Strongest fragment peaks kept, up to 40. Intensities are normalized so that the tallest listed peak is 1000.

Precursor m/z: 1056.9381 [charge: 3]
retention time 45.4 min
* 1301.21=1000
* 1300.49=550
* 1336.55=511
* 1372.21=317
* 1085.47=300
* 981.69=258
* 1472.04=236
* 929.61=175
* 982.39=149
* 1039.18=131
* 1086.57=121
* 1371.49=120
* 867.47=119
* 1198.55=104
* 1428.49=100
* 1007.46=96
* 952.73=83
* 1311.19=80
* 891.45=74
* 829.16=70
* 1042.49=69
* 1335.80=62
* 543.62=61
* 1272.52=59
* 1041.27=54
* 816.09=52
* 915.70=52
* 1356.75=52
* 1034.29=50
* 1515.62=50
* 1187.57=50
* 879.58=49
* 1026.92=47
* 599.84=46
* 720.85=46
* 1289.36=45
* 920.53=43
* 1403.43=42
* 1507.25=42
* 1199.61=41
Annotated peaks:
y10+ 1085.47
y11+ 1198.55
y11++ 599.84
y21++ 1187.57
y23++ 1301.21
y23+++ 867.47
y24++ 1336.55
y24+++ 891.45
y25++ 1372.21
y26++ 1428.49
y26+++ 952.73
y27++ 1472.04
y27+++ 981.69
b17++ 929.61
b19++ 1042.49
b17-H2O++ 920.53
y10+ M+1 1086.57
y11+ M+1 1199.61
Call: IISIAAPESQLEKTYNVIIPGKSLVELSR, good, 90%
Mods: none | Theoretical neutral mass: 3167.7806 Da | Error: +3.8 ppm | Backbone bonds with an ion: 9 of 28 | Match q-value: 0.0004 | Protein match: Beta sliding clamp (C8U37_11353, A0A2T5IIJ4) | Organism: Trichococcus patagoniensis | Precursor neutral mass: 3167.792 Da | Order taken from the database: P7-E8, S9-V17, P20-R29

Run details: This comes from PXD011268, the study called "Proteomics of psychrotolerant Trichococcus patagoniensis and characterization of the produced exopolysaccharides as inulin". Source organism: Trichococcus patagoniensis. The sample: strain: DSM 18806T; material: cells; treatment: growth at 0 °C; extract: French press lysate, in-gel tryptic digest; fraction: gel slice b. Enzyme: trypsin. Fragmentation was carried out by CID, with LTQ Orbitrap as the instrument. Fragment tolerance: 0.5 m/z.